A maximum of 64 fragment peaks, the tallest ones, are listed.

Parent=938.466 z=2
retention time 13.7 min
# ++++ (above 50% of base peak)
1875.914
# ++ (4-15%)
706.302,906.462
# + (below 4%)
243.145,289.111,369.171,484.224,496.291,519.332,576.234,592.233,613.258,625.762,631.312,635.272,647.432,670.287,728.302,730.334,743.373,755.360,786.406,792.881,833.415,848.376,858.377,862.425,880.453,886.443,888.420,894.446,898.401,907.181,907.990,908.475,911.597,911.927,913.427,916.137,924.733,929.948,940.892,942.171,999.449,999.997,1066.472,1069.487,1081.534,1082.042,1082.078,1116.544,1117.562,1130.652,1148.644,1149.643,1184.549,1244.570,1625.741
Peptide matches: {"(-17.03)-QKM(+15.99)PEDGLSEDKKPFK": "highly likely"}
Modifications: cyclisation to pyroglutamate on the N-terminus and oxidation on M3; Calculated mass: 1874.9084 Da; Share of listed intensity explained: 56%; Protein's organism: Mus musculus
Peak identities: 484.224 b4, 519.332 y4, 613.258 b5, 647.432 y5, 670.287 b12-H2O^2, 728.302 b6, 898.401 b8, 906.462 precursor-CH4SO^2, 929.948 precursor-NH3^2, 1148.644 y10, 1875.914 precursor

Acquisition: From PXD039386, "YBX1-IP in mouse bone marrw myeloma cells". Taxon: Mus musculus. Sample conditions: material: bone marrow myeloma cells; treatment: immunoprecipitation with anti-YBX1 antibody; extract: YBX1 immunoprecipitate, in-gel trypsin digest. The proteins underwent trypsin digestion. Instrument: Q Exactive HF; fragmentation: CID.